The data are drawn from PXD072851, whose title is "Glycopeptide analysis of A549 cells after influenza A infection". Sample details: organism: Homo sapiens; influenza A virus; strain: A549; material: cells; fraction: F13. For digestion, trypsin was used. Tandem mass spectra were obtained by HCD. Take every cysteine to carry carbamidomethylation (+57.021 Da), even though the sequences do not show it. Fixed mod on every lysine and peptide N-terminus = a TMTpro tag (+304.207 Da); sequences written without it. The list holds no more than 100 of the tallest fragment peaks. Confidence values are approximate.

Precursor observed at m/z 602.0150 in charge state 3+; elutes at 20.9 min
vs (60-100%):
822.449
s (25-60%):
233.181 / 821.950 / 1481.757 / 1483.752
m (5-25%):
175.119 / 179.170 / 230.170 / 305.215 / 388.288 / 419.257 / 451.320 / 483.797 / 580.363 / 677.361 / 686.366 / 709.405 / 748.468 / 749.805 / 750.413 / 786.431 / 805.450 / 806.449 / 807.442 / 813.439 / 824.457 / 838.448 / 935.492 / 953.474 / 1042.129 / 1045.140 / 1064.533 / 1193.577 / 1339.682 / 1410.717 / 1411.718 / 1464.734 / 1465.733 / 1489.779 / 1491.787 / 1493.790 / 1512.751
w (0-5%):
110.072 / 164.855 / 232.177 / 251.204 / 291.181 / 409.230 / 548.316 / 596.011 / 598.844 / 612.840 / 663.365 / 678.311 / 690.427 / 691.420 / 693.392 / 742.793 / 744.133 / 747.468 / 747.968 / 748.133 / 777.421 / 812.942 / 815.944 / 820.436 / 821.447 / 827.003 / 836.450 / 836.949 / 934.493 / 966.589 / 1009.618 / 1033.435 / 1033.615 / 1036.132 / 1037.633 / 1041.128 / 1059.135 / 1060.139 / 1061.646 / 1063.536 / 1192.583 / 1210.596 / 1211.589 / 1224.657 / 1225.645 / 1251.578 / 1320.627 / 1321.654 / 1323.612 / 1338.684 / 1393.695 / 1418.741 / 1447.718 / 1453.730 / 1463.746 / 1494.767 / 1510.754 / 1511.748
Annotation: y1 at 451.320, y2 at 580.363, y3 at 709.405, y4 at 838.448, y5 at 953.474, y6++ at 693.392, b1 at 419.257, b3 at 966.589, b3++ at 483.797, b4++ at 548.316, b5++ at 612.840, b6++ at 677.361, y4-H2O at 820.436, prec-H2O+++ at 596.011, tag ion at 305.215
Best candidate: NKDEEEK, 0.90
Bonds covered: 6 of 6
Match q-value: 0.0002
Protein: Reticulon-4 (RTN4, Q9NQC3)
Location: 327-333
Taxon: Homo sapiens
Order not fixed by the main ion series: none